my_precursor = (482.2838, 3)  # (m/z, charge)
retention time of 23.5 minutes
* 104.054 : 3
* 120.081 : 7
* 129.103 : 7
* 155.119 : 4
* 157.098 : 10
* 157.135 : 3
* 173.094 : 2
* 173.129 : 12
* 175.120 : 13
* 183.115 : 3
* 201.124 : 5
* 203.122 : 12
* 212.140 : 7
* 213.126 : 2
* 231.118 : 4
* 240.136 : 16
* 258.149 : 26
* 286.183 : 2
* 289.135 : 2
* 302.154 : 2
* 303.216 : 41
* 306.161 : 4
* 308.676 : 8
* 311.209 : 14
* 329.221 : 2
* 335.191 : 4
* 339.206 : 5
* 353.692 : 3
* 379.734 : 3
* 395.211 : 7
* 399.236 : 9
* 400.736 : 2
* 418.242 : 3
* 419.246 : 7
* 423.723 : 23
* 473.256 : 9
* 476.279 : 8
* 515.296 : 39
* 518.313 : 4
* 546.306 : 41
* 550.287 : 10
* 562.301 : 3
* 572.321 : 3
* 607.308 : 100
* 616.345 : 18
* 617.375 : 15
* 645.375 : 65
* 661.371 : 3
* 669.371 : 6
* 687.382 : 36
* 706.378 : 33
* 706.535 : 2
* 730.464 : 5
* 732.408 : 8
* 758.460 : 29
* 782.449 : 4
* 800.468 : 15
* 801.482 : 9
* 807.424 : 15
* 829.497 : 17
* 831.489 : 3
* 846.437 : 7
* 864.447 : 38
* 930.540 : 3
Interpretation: RLEFVLATPDKR, 0.99
Mods: none
Molecular formula: C65H109N19O18
Monoisotopic mass: 1443.8198 Da
Bonds covered: 9 of 11
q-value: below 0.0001
From protein: Protein translocase subunit SecD (secD, A0A4P6HNP5)
Observed mass: 1443.830 Da
Fragment assignments: 120.081 [F immonium], 173.094 [int(AT)], 175.120 [y1], 258.149 [y4 2+], 303.216 [y2], 308.676 [y5 2+], 335.191 [y6-H2O 2+], 379.734 [b6 2+], 399.236 [b3], 400.736 [y7 2+], 418.242 [y3], 476.279 [p-H2O 3+], 515.296 [y4], 518.313 [a4], 546.306 [b4], 616.345 [y5], 645.375 [b5], 669.371 [y6-H2O], 687.382 [y6], 730.464 [a6], 758.460 [b6], 782.449 [y7-H2O], 800.468 [y7], 829.497 [b7], 930.540 [b8]
Apparently also in the isolation window: VGTVGMIMR (2+), giving 157.098 [b2], 306.161 [y2], 419.246 [y3], 550.287 [y4], 607.308 [y5], 706.378 [y6], 807.424 [y7], 864.447 [y8]

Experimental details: Sample conditions: material: cells; genotype: wild type; treatment: electron donor: methanol; dose: 20 mM; medium: sulfate basal medium with cobalt and vitamin B12; time: mid-exponential phase. Proteolysis was carried out with trypsin. The spectra come from Orbitrap Exploris 480, and fragmentation was by HCD.